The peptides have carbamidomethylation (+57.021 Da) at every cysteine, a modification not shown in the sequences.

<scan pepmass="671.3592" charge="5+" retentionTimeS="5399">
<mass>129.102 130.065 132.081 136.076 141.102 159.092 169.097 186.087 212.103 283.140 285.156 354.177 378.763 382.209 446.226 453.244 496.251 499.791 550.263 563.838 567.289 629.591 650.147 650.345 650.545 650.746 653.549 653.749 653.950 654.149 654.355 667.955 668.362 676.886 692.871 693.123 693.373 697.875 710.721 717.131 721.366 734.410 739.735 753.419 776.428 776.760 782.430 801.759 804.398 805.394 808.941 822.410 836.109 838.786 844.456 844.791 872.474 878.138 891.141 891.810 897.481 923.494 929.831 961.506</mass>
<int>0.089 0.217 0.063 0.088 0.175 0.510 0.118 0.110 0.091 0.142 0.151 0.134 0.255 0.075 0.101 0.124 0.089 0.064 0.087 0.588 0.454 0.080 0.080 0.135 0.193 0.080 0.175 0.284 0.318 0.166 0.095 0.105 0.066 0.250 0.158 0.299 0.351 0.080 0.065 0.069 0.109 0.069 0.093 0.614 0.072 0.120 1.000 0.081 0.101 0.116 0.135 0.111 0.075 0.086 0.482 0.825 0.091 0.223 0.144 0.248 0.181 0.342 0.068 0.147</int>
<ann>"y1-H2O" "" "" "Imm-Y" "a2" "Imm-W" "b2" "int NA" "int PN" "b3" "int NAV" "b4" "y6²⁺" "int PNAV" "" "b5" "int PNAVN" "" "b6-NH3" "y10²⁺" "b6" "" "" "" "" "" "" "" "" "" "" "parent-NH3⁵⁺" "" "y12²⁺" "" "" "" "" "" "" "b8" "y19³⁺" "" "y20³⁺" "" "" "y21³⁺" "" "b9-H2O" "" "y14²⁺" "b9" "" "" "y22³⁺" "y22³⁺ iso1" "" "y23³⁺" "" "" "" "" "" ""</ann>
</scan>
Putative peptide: APNAVNPGTWSGMVRVVYTPEPGTDRRALIK - very likely, 90%
Chemical formula: C148H238N44O43S
Share of listed intensity explained: 59%

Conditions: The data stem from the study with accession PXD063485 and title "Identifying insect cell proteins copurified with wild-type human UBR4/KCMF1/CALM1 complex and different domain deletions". The specimen is from Trichoplusia ni. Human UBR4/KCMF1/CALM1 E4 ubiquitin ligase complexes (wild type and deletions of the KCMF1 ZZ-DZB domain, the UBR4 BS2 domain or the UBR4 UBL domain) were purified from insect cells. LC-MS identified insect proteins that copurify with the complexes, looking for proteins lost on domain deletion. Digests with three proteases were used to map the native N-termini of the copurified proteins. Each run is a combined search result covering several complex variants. Sample conditions: strain: High Five cells; material: purified recombinant human UBR4/KCMF1/CALM1 complex with copurified insect proteins; extract: HisTrap affinity and size-exclusion purification. The digestion used trypsin. Instrument: Orbitrap Exploris 480; fragmentation: HCD.